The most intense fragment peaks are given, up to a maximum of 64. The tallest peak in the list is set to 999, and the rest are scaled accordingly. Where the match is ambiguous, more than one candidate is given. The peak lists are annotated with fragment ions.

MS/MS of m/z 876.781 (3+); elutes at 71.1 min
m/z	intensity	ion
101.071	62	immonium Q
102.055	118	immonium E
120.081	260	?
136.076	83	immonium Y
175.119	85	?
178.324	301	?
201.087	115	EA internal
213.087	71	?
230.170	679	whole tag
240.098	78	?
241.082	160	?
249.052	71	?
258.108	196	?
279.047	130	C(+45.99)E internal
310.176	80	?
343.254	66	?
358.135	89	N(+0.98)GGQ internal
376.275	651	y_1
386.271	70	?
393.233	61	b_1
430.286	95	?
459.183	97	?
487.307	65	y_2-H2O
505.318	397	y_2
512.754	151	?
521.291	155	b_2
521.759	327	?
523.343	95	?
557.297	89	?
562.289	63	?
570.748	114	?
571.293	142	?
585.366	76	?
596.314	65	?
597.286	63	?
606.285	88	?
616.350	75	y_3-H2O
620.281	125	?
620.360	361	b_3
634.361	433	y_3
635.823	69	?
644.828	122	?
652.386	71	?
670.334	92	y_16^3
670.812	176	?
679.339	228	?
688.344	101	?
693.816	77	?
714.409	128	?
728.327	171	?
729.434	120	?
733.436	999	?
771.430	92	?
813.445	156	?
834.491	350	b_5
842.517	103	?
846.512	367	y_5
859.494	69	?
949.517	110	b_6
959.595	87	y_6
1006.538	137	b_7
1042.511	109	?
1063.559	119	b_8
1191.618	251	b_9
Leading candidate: (+229.16)-YQVITN(+0.98)GGQC(+45.99)EAELIVEEK(+229.16)
How sure: confident
Modifications: a TMT 6/10/11-plex tag on the N-terminus, deamidation on N6, methylthio (MMTS) blocking on C10 and a TMT 6/10/11-plex tag on K19 | Matched intensity: 46% | Bond coverage: 13 of 18 | Species: Mus musculus

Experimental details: Biological source: Mus musculus. Sample details: strain: C57BL/6J; material: quadriceps muscle; extract: TiO2 phosphopeptide enrichment (acetyl-lysine flow-through); sex: female; mixed groups: young, aged, aged + Corylin, pooled reference. Proteolytic enzyme: trypsin. Spectra from Orbitrap Fusion Lumos.